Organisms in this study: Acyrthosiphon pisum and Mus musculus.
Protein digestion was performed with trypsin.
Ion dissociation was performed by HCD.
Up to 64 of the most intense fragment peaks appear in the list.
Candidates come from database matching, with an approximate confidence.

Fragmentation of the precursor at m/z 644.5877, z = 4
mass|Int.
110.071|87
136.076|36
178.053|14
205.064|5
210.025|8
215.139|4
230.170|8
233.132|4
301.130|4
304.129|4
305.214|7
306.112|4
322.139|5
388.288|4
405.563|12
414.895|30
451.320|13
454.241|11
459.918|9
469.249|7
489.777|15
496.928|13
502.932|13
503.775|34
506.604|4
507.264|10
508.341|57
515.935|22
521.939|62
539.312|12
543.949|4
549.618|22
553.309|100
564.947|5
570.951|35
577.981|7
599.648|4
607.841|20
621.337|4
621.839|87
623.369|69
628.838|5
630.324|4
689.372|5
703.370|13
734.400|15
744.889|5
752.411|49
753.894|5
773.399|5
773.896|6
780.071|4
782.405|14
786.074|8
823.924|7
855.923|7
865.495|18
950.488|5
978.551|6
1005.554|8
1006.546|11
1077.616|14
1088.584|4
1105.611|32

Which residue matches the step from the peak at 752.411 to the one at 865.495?
Spacing 113.084 -> leucine or isoleucine (L/I), residue mass 113.084.

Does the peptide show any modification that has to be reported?
Yes, it has a TMTpro tag on the N-terminus, carbamidomethylation on C5, oxidation on M12 and a TMTpro tag on K17.

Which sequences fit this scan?
[+304.2071]-RGQTC[+57.0215]VVHYTGM[+15.9949]LEDGK[+304.2071] (99%)

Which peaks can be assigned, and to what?
553.31  b7(2+)
621.84  b8(2+)
110.07  immonium H
623.37  y3
521.94  b11(3+)
508.34  y2
752.41  y4
136.08  immonium Y
570.95  b12(3+)
503.78  b6(2+)
1105.61  b7
414.90  b8(3+)
865.50  y5
734.40  y4-H2O
782.41  b11(2+)
1077.62  a7
451.32  y1
502.93  b10(3+)
703.37  b9(2+)
1006.55  b6
454.24  b5(2+)
1005.55  y7-CH4SO
469.25  b9(3+)
305.21  cleaved tag
855.92  b12(2+)
773.90  b11-NH3(2+)
978.55  a6
753.89  b10(2+)
205.06  internal GM[+15.9949]
322.14  internal YTG
773.40  b11-H2O(2+)
744.89  b10-H2O(2+)
301.13  internal HY
306.11  internal TGM[+15.9949]
304.13  internal YTG-H2O
1088.58  b7-NH3

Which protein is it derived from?
Peptidyl-prolyl cis-trans isomerase FKBP1A (Fkbp1a, P26883, Mus musculus), residues 19 to 35.